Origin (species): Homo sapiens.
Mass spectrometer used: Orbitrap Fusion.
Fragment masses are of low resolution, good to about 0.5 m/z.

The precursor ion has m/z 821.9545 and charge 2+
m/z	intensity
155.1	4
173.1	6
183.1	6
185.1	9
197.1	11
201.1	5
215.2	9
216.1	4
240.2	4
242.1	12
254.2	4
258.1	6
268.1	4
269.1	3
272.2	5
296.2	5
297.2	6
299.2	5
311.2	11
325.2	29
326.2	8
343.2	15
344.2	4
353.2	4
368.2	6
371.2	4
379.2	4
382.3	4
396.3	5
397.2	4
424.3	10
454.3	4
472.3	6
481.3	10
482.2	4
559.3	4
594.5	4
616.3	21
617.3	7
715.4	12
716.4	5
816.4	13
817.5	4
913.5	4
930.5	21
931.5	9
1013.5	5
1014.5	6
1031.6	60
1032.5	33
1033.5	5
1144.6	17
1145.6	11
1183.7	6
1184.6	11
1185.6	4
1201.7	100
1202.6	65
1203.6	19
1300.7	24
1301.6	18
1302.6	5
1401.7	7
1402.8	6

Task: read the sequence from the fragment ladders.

The neutral mass calculated from the precursor m/z 821.9545 and charge 2+ is 1641.894 Da.

y ions read from the C-terminal end; the starting point is water plus a proton (19.018):
y? 185.1: +166.1 = a gap (residues unknown)
y? 272.2: +87.1 = S
y? 472.3: +200.1 = a mass that would fit A + E, or L/I + S, or T + V
y? 559.3: +87.0 = S
y? 616.3: +57.0 = G
y? 715.4: +99.1 = V
y? 816.4: +101.0 = T
y? 930.5: +114.1 = N
y? 1031.6: +101.1 = T
y? 1144.6: +113.0 = L/I
y? 1201.7: +57.1 = G
y? 1300.7: +99.0 = V
y? 1401.7: +101.0 = T
Last y -> MH+ (whole peptide): 241.2 = a mass that would fit K/Q + L/I

b series, reading in from the N-terminus, initial value a proton (1.007):
b? 242.1: +241.1 = a mass that would fit K/Q + L/I
b? 343.2: +101.1 = T

Reading, N- to C-terminus: (241.1 Da)TVGLTNTVGS(200.1 Da)S(166.1 Da) (unresolved stretches are given as masses). L = Leu or Ile.

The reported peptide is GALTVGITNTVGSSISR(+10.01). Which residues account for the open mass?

241.1 Da is GAL, whose residues add up to 241.143.
200.1 Da is SI, whose residues add up to 200.116.
166.1 Da is R(+10.01), whose residues add up to 166.109.
Peptide mass: 1641.893 Da (calculated).

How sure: very high
Matched peaks: 185.1 is y1; 242.1 is b3; 254.2 is y2-H2O; 272.2 is y2; 325.2 is b4-H2O; 343.2 is b4; 368.2 is y3-NH3; 424.3 is b5-H2O; 454.3 is y4-H2O; 472.3 is y4; 481.3 is b6-H2O; 559.3 is y5; 594.5 is b7-H2O; 616.3 is y6; 617.3 is y6 M+1; 715.4 is y7; 716.4 is y7 M+1; 816.4 is y8; 817.5 is y8 M+1; 913.5 is y9-NH3; 930.5 is y9; 931.5 is y9 M+1; 1013.5 is y10-H2O; 1014.5 is y10-NH3; 1031.6 is y10; 1032.5 is y10 M+1; 1144.6 is y11; 1145.6 is y11 M+1; 1183.7 is y12-H2O; 1184.6 is y12-NH3; 1185.6 is y12-NH3 M+1; 1201.7 is y12; 1202.6 is y12 M+1; 1300.7 is y13; 1301.6 is y13 M+1; 1401.7 is y14; 1402.8 is y14 M+1